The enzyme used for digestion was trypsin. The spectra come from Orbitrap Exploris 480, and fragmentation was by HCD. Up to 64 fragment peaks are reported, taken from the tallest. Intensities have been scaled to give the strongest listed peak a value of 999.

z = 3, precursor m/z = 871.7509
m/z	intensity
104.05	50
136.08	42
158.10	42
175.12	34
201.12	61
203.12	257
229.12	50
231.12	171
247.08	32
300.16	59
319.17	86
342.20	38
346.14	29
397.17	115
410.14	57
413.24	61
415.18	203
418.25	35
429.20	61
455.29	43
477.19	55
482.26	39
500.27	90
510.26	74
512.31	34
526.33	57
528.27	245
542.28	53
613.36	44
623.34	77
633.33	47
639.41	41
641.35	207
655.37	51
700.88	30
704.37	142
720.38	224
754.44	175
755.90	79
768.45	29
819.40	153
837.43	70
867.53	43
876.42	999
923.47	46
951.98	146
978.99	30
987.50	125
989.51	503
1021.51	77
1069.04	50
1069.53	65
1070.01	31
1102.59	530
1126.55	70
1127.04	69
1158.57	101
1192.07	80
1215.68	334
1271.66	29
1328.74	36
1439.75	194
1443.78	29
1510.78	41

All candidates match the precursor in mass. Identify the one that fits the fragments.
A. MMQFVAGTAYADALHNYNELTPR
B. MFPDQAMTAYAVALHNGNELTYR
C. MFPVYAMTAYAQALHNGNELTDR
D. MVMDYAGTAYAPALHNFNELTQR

D
The b and y ions that match come to 1 for A, 1 for B, 3 for C and 17 for D.

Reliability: 0.99
Peak labels: 104.05 imm(M); 136.08 imm(Y); 175.12 y(1); 203.12 a(2); 231.12 b(2); 346.14 int VMD; 410.14 int MDY; 477.19 b(4); 720.38 y(12)++; 755.90 y(13)++; 837.43 y(14)++; 923.47 y(16)++; 951.98 y(17)++; 978.99 y(18)-NH3++; 987.50 y(18)++; 1021.51 y(8); 1069.04 y(19)++; 1126.55 y(20)++; 1158.57 y(9); 1192.07 y(21)++; 1271.66 y(10); 1439.75 y(12); 1510.78 y(13)
Likely interfering peptide: EVADIILLGDANTVGSR (2+, m/z 871.98): 229.12 b(2); 300.16 b(3); 319.17 y(3); 415.18 b(4); 418.25 y(4); 528.27 b(5); 633.33 y(6); 641.35 b(6); 704.37 y(7); 754.44 b(7); 819.40 y(8); 867.53 b(8); 876.42 y(9); 989.51 y(10); 1102.59 y(11); 1215.68 y(12); 1443.78 y(14)